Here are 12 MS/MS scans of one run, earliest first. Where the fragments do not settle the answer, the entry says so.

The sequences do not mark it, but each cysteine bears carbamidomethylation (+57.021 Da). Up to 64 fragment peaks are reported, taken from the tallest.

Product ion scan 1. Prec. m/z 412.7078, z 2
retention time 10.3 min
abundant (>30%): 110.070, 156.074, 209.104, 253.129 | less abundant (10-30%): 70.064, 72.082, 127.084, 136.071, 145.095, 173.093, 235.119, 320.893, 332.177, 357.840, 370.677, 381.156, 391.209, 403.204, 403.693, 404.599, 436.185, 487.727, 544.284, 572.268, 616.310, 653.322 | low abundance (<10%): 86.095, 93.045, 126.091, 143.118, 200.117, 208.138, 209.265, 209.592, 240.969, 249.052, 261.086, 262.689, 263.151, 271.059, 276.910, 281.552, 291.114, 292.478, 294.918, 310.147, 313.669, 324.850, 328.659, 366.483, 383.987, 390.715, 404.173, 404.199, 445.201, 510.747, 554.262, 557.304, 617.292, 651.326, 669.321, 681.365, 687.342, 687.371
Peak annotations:
m/z 70.064: Imm-P
m/z 72.082: Imm-V
m/z 110.070: Imm-H
m/z 145.095: internal AT-28
m/z 156.074: y1
m/z 173.093: internal AT
m/z 209.104: b2
m/z 235.119: y2-18
m/z 253.129: y2
m/z 310.147: b3
m/z 404.199: parent-17^2+
m/z 554.262: b5-18
m/z 616.310: y5
m/z 651.326: b6-18
m/z 687.342: y6
Sequences that fit: {"HATYVPH": "95%"}
Share of listed intensity explained: 48% | Bond coverage: 5 of 6 | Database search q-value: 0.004 | Neutral mass: 823.401 Da

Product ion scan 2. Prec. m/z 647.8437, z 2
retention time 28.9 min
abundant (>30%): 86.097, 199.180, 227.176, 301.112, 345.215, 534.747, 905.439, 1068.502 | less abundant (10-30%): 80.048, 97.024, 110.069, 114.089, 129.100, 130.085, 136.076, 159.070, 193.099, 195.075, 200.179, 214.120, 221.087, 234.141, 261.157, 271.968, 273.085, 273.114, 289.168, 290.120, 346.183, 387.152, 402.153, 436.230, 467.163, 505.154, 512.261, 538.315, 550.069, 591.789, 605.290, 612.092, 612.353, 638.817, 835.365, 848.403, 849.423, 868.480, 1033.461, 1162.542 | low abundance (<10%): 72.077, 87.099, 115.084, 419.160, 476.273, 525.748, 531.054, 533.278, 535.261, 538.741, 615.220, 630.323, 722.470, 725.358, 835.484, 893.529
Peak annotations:
m/z 86.097: Imm-L/I
m/z 130.085: y1-17
m/z 136.076: Imm-Y
m/z 199.180: a2
m/z 227.176: b2
m/z 234.141: y2
m/z 525.748: y11-18^2+
m/z 534.747: y11^2+
m/z 605.290: y6
m/z 848.403: y9
m/z 905.439: y10
m/z 1068.502: y11
Sequences that fit: {"IIYGGSVNAAN[+0.9840]SK": "25%", "IIYGGSVN[+0.9840]AANSK": "20%"}
Neutral mass: 1293.673 Da

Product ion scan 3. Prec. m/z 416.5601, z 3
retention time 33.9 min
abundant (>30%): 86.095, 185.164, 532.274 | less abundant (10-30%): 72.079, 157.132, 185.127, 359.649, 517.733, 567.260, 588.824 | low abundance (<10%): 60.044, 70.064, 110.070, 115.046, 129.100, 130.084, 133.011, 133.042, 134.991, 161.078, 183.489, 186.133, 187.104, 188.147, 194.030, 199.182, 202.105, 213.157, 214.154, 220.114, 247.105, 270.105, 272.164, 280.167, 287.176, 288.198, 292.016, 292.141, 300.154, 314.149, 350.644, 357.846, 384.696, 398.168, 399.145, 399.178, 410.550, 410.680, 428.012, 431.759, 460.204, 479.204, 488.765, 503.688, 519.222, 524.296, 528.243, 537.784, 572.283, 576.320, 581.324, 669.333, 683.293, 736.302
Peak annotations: -
Sequences that fit: not identified
Neutral mass: 1246.658 Da

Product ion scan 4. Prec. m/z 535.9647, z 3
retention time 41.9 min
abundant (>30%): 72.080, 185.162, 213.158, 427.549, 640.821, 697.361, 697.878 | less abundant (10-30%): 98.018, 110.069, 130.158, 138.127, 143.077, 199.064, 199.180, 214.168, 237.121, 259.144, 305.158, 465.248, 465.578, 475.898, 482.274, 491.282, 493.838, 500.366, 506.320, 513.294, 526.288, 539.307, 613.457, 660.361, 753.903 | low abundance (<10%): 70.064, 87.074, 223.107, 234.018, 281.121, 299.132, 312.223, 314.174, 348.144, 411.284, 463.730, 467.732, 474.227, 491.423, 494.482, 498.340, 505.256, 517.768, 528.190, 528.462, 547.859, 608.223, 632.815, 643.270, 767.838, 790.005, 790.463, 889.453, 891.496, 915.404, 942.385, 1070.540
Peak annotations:
m/z 70.064: Imm-P
m/z 72.080: Imm-V
m/z 110.069: Imm-H
m/z 185.162: a2
m/z 213.158: b2
m/z 281.121: internal PNS-18
m/z 299.132: internal PNS
m/z 427.549: y12^3+
m/z 465.248: y4-17
m/z 482.274: y4
m/z 539.307: y5
m/z 640.821: y12^2+
m/z 643.270: internal PNSENT
m/z 697.361: y13^2+
m/z 753.903: y14^2+
Sequences that fit: {"VILPNSENTVGGHLR": "70%"}
Neutral mass: 1604.872 Da

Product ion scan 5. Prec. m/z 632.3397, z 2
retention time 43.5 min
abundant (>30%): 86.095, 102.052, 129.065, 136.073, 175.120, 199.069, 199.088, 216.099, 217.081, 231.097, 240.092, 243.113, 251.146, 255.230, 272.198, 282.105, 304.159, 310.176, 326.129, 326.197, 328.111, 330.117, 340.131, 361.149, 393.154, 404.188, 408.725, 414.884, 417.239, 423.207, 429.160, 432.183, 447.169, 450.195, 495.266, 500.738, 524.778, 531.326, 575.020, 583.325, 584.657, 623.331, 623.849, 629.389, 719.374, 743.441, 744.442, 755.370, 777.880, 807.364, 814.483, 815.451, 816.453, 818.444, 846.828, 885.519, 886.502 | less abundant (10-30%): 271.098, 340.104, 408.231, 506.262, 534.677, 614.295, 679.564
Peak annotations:
m/z 86.095: Imm-L/I
m/z 129.065: b2
m/z 136.073: Imm-Y
m/z 175.120: y1
m/z 216.099: b3
m/z 304.159: y2
m/z 361.149: b4-18
m/z 417.239: y3
m/z 432.183: b5-18
m/z 450.195: b5
m/z 623.331: parent-18^2+
m/z 629.389: y5
m/z 743.441: y6
m/z 814.483: y7
m/z 885.519: y8
Sequences that fit: {"AGSYAANVIIQ[+0.9840]R": "98%"}
Share of listed intensity explained: 29% | Bond coverage: 9 of 11 | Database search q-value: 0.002 | Neutral mass: 1262.665 Da

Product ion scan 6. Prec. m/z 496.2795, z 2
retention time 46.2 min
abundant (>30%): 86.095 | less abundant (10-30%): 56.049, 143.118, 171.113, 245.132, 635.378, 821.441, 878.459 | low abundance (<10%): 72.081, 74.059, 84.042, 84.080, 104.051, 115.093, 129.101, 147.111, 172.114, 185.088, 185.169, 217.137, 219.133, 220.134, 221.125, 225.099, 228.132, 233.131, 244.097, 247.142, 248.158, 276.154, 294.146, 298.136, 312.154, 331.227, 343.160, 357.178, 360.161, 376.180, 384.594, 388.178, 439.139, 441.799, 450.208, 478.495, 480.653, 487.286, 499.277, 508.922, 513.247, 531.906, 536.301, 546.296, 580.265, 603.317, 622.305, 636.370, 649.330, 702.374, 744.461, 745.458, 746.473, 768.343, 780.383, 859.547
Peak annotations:
m/z 72.081: Imm-V
m/z 84.080: Imm-K-17
m/z 86.095: Imm-L/I
m/z 129.101: y1-18
m/z 143.118: a2
m/z 147.111: y1
m/z 171.113: b2
m/z 228.132: b3
m/z 276.154: y2
m/z 536.301: y4
m/z 603.317: b6
m/z 821.441: y7
Sequences that fit: {"AVGLDFLT[+27.9949]K": "90%"}
Share of listed intensity explained: 43% | Bond coverage: 6 of 8 | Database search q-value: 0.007 | Neutral mass: 990.544 Da

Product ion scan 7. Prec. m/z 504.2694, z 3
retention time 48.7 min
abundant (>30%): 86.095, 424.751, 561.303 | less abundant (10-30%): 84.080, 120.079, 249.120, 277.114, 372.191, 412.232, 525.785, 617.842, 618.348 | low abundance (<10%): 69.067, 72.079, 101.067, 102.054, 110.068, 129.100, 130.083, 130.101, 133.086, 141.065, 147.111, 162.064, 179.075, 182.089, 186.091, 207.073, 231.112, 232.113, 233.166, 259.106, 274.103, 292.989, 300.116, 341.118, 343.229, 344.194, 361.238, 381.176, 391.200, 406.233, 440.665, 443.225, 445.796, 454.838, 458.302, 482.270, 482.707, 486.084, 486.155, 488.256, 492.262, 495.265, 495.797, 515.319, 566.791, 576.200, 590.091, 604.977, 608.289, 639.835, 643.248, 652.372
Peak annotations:
m/z 72.079: Imm-V
m/z 84.080: Imm-K-17
m/z 86.095: Imm-L/I
m/z 102.054: a1
m/z 110.068: Imm-H
m/z 120.079: Imm-F
m/z 147.111: y1
m/z 249.120: a2
m/z 259.106: b2-18
m/z 274.103: internal ASD
m/z 277.114: b2
m/z 300.116: internal SDP
m/z 343.229: y3-18
m/z 361.238: y3
m/z 372.191: b3-18
m/z 412.232: y12^3+
m/z 424.751: y8^2+
m/z 443.225: b4-18
m/z 458.302: y4
m/z 482.270: y9^2+
m/z 515.319: y5
m/z 525.785: y10^2+
m/z 561.303: y11^2+
m/z 617.842: y12^2+
m/z 618.348: y12^2+ iso1
m/z 652.372: y6
Sequences that fit: {"EFIASDPVHGPTLK": "99%"}
Share of listed intensity explained: 73% | Bond coverage: 10 of 13 | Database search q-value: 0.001 | Neutral mass: 1509.786 Da

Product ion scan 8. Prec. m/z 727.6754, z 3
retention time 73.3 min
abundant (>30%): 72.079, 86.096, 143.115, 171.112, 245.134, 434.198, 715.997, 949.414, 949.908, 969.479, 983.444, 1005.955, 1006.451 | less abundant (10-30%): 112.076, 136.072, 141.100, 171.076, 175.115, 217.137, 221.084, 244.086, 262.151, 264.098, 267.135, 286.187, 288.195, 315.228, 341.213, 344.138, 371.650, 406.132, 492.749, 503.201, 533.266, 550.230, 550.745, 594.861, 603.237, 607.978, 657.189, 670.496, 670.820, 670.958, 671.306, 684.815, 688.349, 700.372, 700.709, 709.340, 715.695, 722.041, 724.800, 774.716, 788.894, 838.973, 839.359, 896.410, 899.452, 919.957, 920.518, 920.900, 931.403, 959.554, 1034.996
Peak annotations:
m/z 72.079: Imm-V
m/z 86.096: Imm-L/I
m/z 143.115: a2
m/z 171.112: b2
m/z 262.151: y2
m/z 267.135: y5^2+
m/z 341.213: b4
m/z 434.198: y4
m/z 533.266: y5
m/z 839.359: y15^2+
m/z 896.410: y8
m/z 920.900: y16^2+
m/z 949.414: y17^2+
m/z 949.908: y17^2+ iso1
m/z 983.444: y9
m/z 1005.955: y18^2+
m/z 1006.451: y18^2+ iso1
Sequences that fit: {"GILGYTEEDVVSTDFVGDSR + a sodium ion in place of a proton (+21.982 Da) (site open)": "40%"}
Neutral mass: 2180.004 Da

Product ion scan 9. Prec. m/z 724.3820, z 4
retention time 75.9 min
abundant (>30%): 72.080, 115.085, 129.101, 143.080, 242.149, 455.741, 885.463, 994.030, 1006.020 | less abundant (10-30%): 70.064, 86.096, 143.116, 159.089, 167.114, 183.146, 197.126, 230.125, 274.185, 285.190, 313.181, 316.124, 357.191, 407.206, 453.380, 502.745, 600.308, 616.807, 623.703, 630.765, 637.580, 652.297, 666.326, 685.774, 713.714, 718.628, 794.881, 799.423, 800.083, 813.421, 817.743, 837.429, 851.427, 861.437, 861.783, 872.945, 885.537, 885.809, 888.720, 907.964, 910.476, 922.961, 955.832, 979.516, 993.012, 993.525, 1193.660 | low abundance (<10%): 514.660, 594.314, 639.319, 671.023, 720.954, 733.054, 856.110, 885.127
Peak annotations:
m/z 70.064: Imm-P
m/z 72.080: Imm-V
m/z 86.096: Imm-L/I
m/z 115.085: a2
m/z 143.080: b2
m/z 159.089: Imm-W
m/z 242.149: b3
m/z 274.185: y2
m/z 285.190: a4
m/z 313.181: b4
m/z 357.191: internal VAW
m/z 407.206: y7^2+
m/z 455.741: y8^2+
m/z 713.714: y19^3+
m/z 794.881: y14^2+
m/z 799.423: y22^3+
m/z 813.421: y7
m/z 851.427: y15^2+
m/z 861.437: y23^3+
m/z 885.127: y24^3+
m/z 907.964: b17^2+
m/z 910.476: y8
m/z 993.012: b19^2+
m/z 1006.020: y18^2+
m/z 1193.660: b12
Sequences that fit: {"AAVAWEAGKPLVIEEVEVAPPQANEVR with a sodium ion in place of a proton (+21.982 Da); the site is not settled": "40%"}
Neutral mass: 2893.499 Da

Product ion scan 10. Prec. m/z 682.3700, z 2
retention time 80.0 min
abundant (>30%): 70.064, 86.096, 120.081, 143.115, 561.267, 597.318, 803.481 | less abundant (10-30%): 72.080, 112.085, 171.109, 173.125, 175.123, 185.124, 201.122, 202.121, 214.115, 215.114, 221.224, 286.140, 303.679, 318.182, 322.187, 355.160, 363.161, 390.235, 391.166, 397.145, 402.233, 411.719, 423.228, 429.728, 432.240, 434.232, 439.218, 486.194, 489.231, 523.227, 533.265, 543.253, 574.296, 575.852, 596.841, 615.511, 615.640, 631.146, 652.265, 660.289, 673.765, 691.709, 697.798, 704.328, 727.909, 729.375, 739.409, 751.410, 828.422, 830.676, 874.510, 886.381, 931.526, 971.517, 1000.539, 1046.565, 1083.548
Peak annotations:
m/z 70.064: Imm-P
m/z 72.080: Imm-V
m/z 86.096: Imm-L/I
m/z 112.085: Imm-R-17
m/z 120.081: Imm-F
m/z 318.182: b3
m/z 322.187: y2
m/z 423.228: y3
m/z 543.253: b6-18
m/z 561.267: b6
m/z 597.318: y11^2+
m/z 803.481: y7
m/z 828.422: b9
m/z 874.510: y8
m/z 931.526: y9
m/z 1046.565: y10
Sequences that fit: {"GLFN[+0.9840]GAPAVITFR": "99%"}
Share of listed intensity explained: 41% | Bond coverage: 8 of 12 | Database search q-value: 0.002 | Neutral mass: 1362.725 Da

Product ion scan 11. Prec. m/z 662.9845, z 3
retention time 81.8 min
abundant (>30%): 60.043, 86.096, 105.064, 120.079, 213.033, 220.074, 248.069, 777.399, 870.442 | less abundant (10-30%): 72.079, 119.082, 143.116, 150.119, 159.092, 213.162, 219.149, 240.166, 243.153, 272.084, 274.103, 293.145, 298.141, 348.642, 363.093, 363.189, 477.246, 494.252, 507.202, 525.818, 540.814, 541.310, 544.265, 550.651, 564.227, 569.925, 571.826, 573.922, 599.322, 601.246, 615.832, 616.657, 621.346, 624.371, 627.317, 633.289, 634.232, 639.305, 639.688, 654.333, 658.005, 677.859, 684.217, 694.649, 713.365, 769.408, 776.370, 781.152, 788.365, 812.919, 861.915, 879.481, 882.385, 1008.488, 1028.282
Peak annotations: -
Sequences that fit: no peptide assigned
Neutral mass: 1985.932 Da

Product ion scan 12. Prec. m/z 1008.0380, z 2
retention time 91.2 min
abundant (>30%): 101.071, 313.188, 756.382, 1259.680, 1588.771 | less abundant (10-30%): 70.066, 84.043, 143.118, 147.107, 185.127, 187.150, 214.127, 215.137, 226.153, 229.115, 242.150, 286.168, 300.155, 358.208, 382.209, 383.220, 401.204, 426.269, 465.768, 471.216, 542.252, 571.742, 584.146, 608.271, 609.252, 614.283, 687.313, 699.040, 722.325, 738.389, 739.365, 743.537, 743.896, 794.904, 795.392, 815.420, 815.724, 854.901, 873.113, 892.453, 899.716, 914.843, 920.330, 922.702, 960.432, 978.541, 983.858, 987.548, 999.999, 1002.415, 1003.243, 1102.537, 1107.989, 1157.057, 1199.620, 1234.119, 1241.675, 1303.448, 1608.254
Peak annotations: -
Sequences that fit: unassigned
Neutral mass: 2014.061 Da

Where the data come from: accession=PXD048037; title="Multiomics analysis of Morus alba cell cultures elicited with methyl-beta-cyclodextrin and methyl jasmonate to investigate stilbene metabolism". The sample was obtained from Morus alba. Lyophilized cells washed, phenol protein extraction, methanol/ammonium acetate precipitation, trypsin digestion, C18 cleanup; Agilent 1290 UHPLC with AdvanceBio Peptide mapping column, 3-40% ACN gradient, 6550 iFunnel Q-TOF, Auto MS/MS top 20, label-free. Conditions of this sample: material: suspension culture cells; extract: total protein, phenol extraction, tryptic digest; time: 24 h. The digesting enzyme was trypsin. These are CID spectra acquired on 6550 iFunnel Q-TOF LC/MS.